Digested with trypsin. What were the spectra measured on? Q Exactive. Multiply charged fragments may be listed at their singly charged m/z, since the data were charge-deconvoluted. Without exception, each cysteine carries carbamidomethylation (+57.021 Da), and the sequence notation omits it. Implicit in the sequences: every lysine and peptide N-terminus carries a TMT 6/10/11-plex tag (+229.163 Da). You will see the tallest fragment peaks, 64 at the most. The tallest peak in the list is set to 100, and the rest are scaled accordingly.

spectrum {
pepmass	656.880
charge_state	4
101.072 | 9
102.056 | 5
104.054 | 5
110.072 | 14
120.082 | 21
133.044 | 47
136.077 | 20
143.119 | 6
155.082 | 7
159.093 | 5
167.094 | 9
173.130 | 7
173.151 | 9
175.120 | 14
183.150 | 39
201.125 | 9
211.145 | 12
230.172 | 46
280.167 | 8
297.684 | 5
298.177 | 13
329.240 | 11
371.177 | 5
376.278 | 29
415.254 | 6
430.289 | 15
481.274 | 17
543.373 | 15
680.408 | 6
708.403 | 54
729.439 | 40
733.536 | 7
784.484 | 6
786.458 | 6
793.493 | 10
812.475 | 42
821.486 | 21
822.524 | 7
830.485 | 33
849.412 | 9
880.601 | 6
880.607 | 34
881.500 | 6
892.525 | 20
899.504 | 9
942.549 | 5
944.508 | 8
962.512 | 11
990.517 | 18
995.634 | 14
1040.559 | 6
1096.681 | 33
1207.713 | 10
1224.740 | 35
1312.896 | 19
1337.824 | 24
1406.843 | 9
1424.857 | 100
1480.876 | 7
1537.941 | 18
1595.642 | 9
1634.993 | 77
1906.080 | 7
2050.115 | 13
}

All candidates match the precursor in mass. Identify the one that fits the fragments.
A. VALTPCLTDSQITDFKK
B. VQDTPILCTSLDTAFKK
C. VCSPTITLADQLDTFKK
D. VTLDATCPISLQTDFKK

The answer is D. Matched b and y ions by option: 8 for A, 4 for B, 6 for C and 16 for D.

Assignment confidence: very strong, 99%
Assigned peaks:
101.072: immonium Q
120.082: immonium F
133.044: immonium C(cam)
173.130: internal IS-CO
183.150: internal PI-CO
201.125: internal IS
211.145: internal PI
230.172: whole tag
280.167: internal PIS-H2O
298.177: internal PIS
329.240: b1
371.177: internal CPI
376.278: y1
430.289: b2
543.373: b3
729.439: b5
733.536: y2
812.475: b6-H2O
830.485: b6
880.601: y3
990.517: b7
995.634: y4
1096.681: y5
1207.713: y6-NH3
1224.740: y6
1337.824: y7
1406.843: y8-H2O
1424.857: y8
1537.941: y9
1634.993: y10